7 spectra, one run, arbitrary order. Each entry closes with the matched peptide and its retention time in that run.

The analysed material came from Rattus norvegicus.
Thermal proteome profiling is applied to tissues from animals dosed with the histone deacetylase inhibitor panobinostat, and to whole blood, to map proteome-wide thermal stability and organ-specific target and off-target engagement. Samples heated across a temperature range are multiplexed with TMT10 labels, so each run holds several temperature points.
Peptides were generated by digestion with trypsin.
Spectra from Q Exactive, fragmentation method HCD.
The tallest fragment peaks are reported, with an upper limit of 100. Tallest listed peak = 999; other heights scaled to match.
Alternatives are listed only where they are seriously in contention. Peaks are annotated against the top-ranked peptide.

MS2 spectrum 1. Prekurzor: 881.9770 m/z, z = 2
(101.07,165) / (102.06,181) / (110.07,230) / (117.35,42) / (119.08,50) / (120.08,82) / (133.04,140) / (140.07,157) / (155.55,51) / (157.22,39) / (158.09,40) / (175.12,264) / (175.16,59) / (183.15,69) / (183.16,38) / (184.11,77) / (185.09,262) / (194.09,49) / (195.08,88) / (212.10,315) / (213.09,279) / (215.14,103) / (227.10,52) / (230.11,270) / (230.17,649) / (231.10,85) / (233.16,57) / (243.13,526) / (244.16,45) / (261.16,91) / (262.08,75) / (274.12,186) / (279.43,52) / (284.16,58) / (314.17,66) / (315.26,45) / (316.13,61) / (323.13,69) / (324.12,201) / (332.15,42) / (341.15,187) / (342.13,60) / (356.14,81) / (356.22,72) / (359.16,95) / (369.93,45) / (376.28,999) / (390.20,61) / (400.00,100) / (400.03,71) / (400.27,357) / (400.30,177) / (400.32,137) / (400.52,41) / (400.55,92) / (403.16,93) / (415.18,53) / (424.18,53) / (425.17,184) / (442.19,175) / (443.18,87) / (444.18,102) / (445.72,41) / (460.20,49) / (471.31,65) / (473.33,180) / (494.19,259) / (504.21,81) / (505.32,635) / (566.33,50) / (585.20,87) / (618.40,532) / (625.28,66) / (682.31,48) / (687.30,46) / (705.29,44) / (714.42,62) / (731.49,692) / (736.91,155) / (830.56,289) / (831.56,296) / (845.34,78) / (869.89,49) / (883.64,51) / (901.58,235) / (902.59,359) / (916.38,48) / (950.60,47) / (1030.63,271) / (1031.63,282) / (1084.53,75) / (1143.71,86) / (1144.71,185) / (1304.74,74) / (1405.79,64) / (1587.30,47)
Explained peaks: 376.28 -> y1 | 505.32 -> y2 | 618.40 -> y3 | 731.49 -> y4 | 830.56 -> y5 | 901.58 -> y6 | 1030.63 -> y7 | 1143.71 -> y8 | 230.11 -> b2 | 359.16 -> b3 | 460.20 -> b4 | 212.10 -> b2-H2O | 213.09 -> b2-NH3 | 341.15 -> b3-H2O | 342.13 -> b3-NH3 | 442.19 -> b4-H2O | 443.18 -> b4-NH3 | 916.38 -> b8-NH3 | 101.07 -> a1 | 314.17 -> int. LEA | 332.15 -> int. TET | 356.22 -> int. LLE | 403.16 -> int. C[Carbamidomethyl]LE | 504.21 -> int. ETC[Carbamidomethyl]L | 102.06 -> E immonium | 133.04 -> C(cam) immonium | 230.17 -> tag ion | 831.56 -> y5 isotope | 1031.63 -> y7 isotope
Best match: QTETC[Carbamidomethyl]LEAVLLEK[TMT6plex]
Estimated probability: 0.99
RT (min): 56.2

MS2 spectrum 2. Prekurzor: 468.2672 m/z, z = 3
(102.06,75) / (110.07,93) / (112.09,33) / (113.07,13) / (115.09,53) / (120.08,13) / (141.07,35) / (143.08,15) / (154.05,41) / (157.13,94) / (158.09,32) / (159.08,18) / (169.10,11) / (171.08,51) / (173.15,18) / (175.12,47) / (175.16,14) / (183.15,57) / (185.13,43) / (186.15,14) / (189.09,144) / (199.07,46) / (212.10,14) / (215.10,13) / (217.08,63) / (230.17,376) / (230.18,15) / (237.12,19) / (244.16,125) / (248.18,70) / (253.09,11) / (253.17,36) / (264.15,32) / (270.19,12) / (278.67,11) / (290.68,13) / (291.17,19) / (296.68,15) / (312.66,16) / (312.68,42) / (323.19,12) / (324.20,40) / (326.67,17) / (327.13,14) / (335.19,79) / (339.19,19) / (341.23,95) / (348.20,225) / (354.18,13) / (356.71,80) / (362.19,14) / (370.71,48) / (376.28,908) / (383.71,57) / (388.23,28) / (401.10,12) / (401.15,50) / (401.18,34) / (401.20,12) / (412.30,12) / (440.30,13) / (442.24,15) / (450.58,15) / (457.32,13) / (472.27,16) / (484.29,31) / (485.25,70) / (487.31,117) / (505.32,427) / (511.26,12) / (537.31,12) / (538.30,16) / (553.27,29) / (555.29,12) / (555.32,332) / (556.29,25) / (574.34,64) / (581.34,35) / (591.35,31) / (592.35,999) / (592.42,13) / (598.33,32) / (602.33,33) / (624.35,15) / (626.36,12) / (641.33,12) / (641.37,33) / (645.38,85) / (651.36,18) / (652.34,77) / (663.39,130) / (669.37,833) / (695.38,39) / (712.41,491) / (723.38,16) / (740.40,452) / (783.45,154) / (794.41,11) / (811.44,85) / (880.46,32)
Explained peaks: 376.28 -> y1 | 505.32 -> y2 | 253.17 -> y2^2+ | 592.35 -> y3 | 296.68 -> y3^2+ | 663.39 -> y4 | 185.13 -> b2 | 341.23 -> b3 | 440.30 -> b4 | 555.32 -> b5 | 669.37 -> b6 | 335.19 -> b6^2+ | 740.40 -> b7 | 370.71 -> b7^2+ | 811.44 -> b8 | 487.31 -> y2-H2O | 244.16 -> y2-H2O^2+ | 574.34 -> y3-H2O | 645.38 -> y4-H2O | 323.19 -> y4-H2O^2+ | 324.20 -> b3-NH3 | 537.31 -> b5-H2O | 538.30 -> b5-NH3 | 651.36 -> b6-H2O | 652.34 -> b6-NH3 | 326.67 -> b6-NH3^2+ | 723.38 -> b7-NH3 | 362.19 -> b7-NH3^2+ | 794.41 -> b8-NH3 | 880.46 -> b9-H2O | 157.13 -> a2 | 412.30 -> a4 | 641.37 -> a6 | 712.41 -> a7 | 783.45 -> a8 | 115.09 -> int. AA-CO | 141.07 -> int. AS-H2O | 143.08 -> int. AA | 159.08 -> int. AS | 189.09 -> int. SE-CO | 199.07 -> int. SE-H2O | 215.10 -> int. VD | 217.08 -> int. SE | 270.19 -> int. LR | 484.29 -> int. LRVD | 485.25 -> int. RVDN | 102.06 -> E immonium | 112.09 -> R-NH3 immonium | 230.17 -> tag ion
Best match: ALRVDNAASEK[TMT6plex]
Estimated probability: 0.99
RT (min): 21.9

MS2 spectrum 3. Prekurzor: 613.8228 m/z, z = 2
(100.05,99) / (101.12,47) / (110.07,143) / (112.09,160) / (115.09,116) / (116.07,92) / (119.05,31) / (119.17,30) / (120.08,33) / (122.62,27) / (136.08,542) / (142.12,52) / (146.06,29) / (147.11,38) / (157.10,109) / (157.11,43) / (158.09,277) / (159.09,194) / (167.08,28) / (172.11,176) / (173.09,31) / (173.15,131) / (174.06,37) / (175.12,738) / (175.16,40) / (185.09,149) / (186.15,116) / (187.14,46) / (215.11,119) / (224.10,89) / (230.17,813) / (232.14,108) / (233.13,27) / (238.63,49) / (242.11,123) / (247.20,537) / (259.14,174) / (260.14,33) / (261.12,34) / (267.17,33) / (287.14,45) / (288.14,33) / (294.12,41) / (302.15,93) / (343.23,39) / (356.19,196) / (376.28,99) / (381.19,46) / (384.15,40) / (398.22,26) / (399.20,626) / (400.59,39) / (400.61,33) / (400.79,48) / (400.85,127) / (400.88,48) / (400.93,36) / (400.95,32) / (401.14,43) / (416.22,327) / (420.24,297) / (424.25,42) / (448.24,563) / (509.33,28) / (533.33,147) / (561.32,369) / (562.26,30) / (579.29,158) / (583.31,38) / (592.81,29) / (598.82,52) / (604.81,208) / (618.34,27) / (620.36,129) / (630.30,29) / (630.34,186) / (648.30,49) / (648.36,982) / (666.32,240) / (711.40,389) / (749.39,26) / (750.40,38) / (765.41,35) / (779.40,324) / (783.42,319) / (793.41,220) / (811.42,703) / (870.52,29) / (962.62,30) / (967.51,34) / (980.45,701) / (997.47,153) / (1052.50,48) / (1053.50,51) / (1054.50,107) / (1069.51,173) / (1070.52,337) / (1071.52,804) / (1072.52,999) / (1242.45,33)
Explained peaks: 175.12 -> y1 | 232.14 -> y2 | 416.22 -> y4 | 579.29 -> y5 | 666.32 -> y6 | 779.40 -> y7 | 448.24 -> b1 | 561.32 -> b2 | 648.36 -> b3 | 811.42 -> b4 | 157.11 -> y1-H2O | 158.09 -> y1-NH3 | 215.11 -> y2-NH3 | 302.15 -> y3-NH3 | 398.22 -> y4-H2O | 399.20 -> y4-NH3 | 562.26 -> y5-NH3 | 630.34 -> b3-H2O | 793.41 -> b4-H2O | 420.24 -> a1 | 533.33 -> a2 | 620.36 -> a3 | 783.42 -> a4 | 604.81 -> precursor-H2O^2+ | 157.10 -> int. PS-CO | 167.08 -> int. PS-H2O | 185.09 -> int. PS | 224.10 -> int. PSG-H2O | 233.13 -> int. YP-CO | 242.11 -> int. PSG | 261.12 -> int. YP | 112.09 -> R-NH3 immonium | 136.08 -> Y immonium | 159.09 -> W immonium | 230.17 -> tag ion
Best match: [TMT6plex]-W[Dioxidation]LSYPSGR
Estimated probability: 0.90
RT (min): 39.2

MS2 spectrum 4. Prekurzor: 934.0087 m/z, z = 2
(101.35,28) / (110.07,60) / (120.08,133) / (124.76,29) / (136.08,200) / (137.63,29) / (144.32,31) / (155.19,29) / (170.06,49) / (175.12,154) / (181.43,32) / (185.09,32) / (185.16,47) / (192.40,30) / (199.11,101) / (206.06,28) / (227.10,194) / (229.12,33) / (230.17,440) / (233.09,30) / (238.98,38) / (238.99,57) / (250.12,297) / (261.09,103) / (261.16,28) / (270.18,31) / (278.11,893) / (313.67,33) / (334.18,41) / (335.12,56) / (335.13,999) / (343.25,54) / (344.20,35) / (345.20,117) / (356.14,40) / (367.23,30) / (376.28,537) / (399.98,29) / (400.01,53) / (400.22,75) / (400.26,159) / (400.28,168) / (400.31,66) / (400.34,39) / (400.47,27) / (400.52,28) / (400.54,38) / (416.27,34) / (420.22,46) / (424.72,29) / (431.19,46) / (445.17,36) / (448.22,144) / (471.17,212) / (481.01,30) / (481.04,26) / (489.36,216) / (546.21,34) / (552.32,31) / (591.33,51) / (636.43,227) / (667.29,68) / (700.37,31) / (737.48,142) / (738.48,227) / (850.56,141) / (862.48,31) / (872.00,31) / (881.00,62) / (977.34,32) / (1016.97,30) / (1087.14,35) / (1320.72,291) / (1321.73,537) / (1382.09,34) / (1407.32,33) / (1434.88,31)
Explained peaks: 376.28 -> y1 | 489.36 -> y2 | 636.43 -> y3 | 737.48 -> y4 | 850.56 -> y5 | 1320.72 -> y9 | 278.11 -> b2 | 335.13 -> b3 | 448.22 -> b4 | 261.09 -> b2-NH3 | 431.19 -> b4-NH3 | 250.12 -> a2 | 420.22 -> a4 | 199.11 -> int. PE-CO | 227.10 -> int. PE | 229.12 -> int. DI | 261.16 -> int. FI | 270.18 -> int. GLV | 334.18 -> int. YGL | 356.14 -> int. PEE | 471.17 -> int. PEED | 120.08 -> F immonium | 136.08 -> Y immonium | 230.17 -> tag ion
Best match: NYGLVPEEDITFIK[TMT6plex]
Estimated probability: 0.99
RT (min): 59.5

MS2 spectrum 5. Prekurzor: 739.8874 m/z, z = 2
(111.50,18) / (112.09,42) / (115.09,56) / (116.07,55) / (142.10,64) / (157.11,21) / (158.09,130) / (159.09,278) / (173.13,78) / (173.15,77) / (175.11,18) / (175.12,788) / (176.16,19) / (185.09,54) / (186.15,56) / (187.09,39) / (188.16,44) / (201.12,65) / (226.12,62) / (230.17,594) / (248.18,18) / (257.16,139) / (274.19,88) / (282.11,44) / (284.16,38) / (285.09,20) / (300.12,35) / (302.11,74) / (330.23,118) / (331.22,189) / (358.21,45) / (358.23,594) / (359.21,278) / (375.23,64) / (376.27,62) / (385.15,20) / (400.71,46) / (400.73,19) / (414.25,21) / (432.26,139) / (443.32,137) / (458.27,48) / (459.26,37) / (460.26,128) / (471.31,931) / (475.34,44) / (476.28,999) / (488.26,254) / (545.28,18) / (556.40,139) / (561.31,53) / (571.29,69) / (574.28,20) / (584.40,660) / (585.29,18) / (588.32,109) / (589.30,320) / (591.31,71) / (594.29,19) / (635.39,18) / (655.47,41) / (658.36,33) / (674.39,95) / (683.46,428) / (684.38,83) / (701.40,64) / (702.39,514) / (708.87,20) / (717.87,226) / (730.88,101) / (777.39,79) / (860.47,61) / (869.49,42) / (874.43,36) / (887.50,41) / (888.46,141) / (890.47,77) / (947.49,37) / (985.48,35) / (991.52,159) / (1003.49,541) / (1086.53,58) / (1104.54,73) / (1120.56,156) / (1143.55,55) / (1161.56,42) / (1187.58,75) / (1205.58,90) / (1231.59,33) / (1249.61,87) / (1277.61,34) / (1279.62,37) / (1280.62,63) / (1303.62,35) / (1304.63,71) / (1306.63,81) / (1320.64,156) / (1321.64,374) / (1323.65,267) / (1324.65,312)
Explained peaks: 175.12 -> y1 | 274.19 -> y2 | 375.23 -> y3 | 476.28 -> y4 | 591.31 -> y5 | 777.39 -> y6 | 890.47 -> y7 | 991.52 -> y8 | 1120.56 -> y9 | 359.21 -> b1 | 488.26 -> b2 | 589.30 -> b3 | 702.39 -> b4 | 888.46 -> b5 | 1003.49 -> b6 | 1104.54 -> b7 | 1205.58 -> b8 | 157.11 -> y1-H2O | 158.09 -> y1-NH3 | 257.16 -> y2-NH3 | 358.21 -> y3-NH3 | 458.27 -> y4-H2O | 459.26 -> y4-NH3 | 574.28 -> y5-NH3 | 571.29 -> b3-H2O | 684.38 -> b4-H2O | 985.48 -> b6-H2O | 1086.53 -> b7-H2O | 1187.58 -> b8-H2O | 331.22 -> a1 | 460.26 -> a2 | 561.31 -> a3 | 674.39 -> a4 | 860.47 -> a5 | 730.88 -> precursor-H2O^2+ | 173.13 -> int. TV-CO | 201.12 -> int. TV | 302.11 -> int. WD | 112.09 -> R-NH3 immonium | 159.09 -> W immonium | 230.17 -> tag ion
Best match: [TMT6plex]-EETLWDTTVR
Estimated probability: 0.99
RT (min): 45.2

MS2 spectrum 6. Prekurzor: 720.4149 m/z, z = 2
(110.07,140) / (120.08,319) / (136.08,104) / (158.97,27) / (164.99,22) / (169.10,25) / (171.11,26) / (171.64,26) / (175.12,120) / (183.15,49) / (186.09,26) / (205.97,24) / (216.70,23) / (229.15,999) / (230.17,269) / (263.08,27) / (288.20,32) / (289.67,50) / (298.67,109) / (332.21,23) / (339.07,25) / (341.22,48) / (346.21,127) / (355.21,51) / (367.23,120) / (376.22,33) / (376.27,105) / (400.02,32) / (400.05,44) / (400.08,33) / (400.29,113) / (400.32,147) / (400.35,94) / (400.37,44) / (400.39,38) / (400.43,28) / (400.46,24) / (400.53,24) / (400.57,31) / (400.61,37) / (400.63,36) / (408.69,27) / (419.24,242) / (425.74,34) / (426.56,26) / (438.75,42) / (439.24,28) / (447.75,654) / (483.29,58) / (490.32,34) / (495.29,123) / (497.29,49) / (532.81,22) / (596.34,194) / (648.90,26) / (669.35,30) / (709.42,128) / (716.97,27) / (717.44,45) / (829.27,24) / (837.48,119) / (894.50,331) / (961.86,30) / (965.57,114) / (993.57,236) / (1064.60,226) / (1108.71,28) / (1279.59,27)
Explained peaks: 229.15 -> y2 | 376.22 -> y3 | 367.23 -> b1 | 495.29 -> b2 | 596.34 -> b3 | 709.42 -> b4 | 837.48 -> b5 | 419.24 -> b5^2+ | 894.50 -> b6 | 447.75 -> b6^2+ | 993.57 -> b7 | 497.29 -> b7^2+ | 1064.60 -> b8 | 532.81 -> b8^2+ | 438.75 -> b6-H2O^2+ | 439.24 -> b6-NH3^2+ | 965.57 -> a7 | 171.11 -> int. VA | 186.09 -> int. QG | 110.07 -> H immonium | 120.08 -> F immonium | 230.17 -> tag ion
Best match: [TMT6plex]-HQTLQGVAFPI
Estimated probability: 0.99
RT (min): 55.7

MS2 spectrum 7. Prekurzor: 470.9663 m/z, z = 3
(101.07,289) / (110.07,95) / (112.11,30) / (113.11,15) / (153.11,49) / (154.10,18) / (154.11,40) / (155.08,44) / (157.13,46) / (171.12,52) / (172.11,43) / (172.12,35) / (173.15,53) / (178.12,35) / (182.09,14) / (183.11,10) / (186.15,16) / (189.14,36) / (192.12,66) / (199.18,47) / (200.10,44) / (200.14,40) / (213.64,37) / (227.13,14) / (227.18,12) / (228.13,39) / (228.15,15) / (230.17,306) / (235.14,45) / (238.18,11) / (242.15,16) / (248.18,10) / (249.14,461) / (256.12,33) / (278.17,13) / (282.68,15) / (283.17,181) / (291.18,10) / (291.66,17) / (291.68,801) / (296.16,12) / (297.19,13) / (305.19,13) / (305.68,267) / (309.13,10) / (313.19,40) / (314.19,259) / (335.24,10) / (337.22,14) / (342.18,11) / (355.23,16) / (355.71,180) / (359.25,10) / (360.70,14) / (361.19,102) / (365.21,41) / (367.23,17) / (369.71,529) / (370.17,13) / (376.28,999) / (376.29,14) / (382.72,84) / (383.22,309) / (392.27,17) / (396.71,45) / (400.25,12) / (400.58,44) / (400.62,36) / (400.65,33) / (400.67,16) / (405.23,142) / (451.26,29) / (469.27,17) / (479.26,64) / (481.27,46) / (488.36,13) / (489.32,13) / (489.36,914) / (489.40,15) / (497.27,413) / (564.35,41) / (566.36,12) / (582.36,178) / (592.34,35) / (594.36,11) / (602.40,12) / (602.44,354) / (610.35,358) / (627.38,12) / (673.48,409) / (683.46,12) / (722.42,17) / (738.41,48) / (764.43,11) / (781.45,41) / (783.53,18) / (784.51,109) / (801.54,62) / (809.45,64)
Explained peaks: 376.28 -> y1 | 489.36 -> y2 | 602.44 -> y3 | 673.48 -> y4 | 801.54 -> y5 | 383.22 -> b1 | 192.12 -> b1^2+ | 497.27 -> b2 | 249.14 -> b2^2+ | 610.35 -> b3 | 305.68 -> b3^2+ | 738.41 -> b4 | 369.71 -> b4^2+ | 809.45 -> b5 | 405.23 -> b5^2+ | 359.25 -> y1-NH3 | 784.51 -> y5-NH3 | 479.26 -> b2-H2O | 592.34 -> b3-H2O | 360.70 -> b4-H2O^2+ | 361.19 -> b4-NH3^2+ | 396.71 -> b5-NH3^2+ | 355.23 -> a1 | 469.27 -> a2 | 582.36 -> a3 | 781.45 -> a5 | 172.11 -> int. QA-CO | 199.18 -> int. LL-CO | 200.10 -> int. QA | 227.18 -> int. LL | 242.15 -> int. IQ | 313.19 -> int. IQA | 101.07 -> Q immonium | 110.07 -> H immonium | 230.17 -> tag ion
Best match: [TMT6plex]-H[Oxidation]NIQALLK[TMT6plex]
Estimated probability: 0.90
RT (min): 47.0